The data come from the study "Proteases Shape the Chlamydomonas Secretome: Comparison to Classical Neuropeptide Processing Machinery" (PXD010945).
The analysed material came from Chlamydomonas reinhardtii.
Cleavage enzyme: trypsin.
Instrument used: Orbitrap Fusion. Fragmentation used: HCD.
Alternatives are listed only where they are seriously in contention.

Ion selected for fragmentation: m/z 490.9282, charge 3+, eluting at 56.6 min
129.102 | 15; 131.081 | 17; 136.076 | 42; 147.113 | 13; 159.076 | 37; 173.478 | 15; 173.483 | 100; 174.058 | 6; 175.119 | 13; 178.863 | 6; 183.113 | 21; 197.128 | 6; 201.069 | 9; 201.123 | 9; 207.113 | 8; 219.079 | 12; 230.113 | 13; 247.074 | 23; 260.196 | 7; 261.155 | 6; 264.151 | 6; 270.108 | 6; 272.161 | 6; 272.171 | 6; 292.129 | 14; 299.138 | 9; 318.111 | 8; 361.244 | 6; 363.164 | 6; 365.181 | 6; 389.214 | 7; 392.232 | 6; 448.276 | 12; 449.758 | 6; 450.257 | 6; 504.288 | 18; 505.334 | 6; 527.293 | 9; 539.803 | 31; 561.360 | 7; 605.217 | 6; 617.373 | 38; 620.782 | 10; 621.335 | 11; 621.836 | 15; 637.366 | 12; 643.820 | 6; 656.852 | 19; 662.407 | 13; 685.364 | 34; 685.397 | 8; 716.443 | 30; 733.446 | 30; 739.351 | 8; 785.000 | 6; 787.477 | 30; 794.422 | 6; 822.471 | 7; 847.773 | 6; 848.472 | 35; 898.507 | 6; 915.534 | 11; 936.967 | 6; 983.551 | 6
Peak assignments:
m/z 136.076: Imm-Y
m/z 617.373: y5
m/z 159.076: b2
m/z 685.364: y12++
m/z 539.803: y9++
m/z 716.443: y6
m/z 787.477: y7
m/z 656.852: y11++
m/z 504.288: y4
m/z 131.081: a2
m/z 621.836: y10++ isotope
m/z 292.129: int GAY
m/z 175.119: y1
m/z 230.113: b3
m/z 915.534: y8
m/z 621.335: y10++
m/z 363.164: int YQA
m/z 898.507: y8-NH3
m/z 450.257: y8-NH3++ isotope
m/z 449.758: y8-NH3++
Proposed peptide: TGAYYQAVLSNKR
Estimated confidence: 0.99
PTMs: none
Formula: C65H103N19O20
Calculated mass: 1469.7627 Da
Precursor mass error: +0.1 ppm
From protein: Protein arginine N-methyltransferase domain-containing protein (CHLRE_12g558100v5, A8JGX5)
Residues the ladder does not order: S10-K12